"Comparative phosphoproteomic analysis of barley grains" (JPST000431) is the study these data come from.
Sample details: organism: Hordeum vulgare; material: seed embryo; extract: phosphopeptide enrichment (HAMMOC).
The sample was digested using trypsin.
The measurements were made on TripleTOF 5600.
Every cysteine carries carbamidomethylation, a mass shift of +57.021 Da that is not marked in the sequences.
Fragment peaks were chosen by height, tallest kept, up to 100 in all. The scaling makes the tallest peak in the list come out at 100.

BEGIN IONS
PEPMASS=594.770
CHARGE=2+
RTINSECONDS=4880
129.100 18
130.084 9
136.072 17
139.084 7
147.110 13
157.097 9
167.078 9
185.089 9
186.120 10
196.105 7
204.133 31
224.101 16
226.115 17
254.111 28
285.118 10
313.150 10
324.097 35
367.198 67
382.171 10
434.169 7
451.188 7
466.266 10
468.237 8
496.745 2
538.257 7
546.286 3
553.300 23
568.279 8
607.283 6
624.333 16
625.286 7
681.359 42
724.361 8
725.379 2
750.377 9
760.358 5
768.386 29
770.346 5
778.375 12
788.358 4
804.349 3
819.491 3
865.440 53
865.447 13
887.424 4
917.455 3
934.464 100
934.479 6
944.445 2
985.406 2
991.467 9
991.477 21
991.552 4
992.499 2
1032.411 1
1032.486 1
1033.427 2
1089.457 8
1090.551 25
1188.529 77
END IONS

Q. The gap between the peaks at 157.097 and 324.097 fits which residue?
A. Difference 167.000, in line with serine (S) with phosphorylation (residue mass 166.998).

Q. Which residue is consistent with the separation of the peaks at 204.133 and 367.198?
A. The gap amounts to 163.065; the matching residue is tyrosine (Y) at residue mass 163.063.

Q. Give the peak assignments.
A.
- y_2 +GK, 204.133
- y_3 +Y, 367.198
- y_4 +V, 466.266
- y_5 +S, 553.300
- y_6 +A, 624.333
- y_7 +G, 681.359
- y_8 +S, 768.386
- y_9 +P, 865.440
- y_11 +GS(+79.97), 1089.457
- b_2 +VG, 157.097
- b_3 +S(+79.97), 324.097
- b_10, 985.406
- y_1-NH3, 130.084
- y_8-H2O, 750.377
- y_10-H3PO4, 934.464
- y_11-H3PO4, 991.477
- b_3-H3PO4, 226.115
- b_7-H3PO4, 538.257
- b_8-H3PO4, 625.286
- b_9-H3PO4, 724.361
- b_10-H3PO4, 887.424
- b_11-H3PO4, 944.445
- a_2, 129.100
- p, 1188.529
- internal PSGA, 313.150

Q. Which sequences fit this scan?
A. VGS(+79.97)PSGASVYGK, probability 0.99

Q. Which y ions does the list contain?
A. y2, y3, y4, y5, y6, y7, y8, y9 and y11.

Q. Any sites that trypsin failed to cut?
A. There are none.

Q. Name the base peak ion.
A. m/z 934.464: y_10-H3PO4, the last 10 residues (SPSGASVYGK), charge 1+ after loss of phosphoric acid.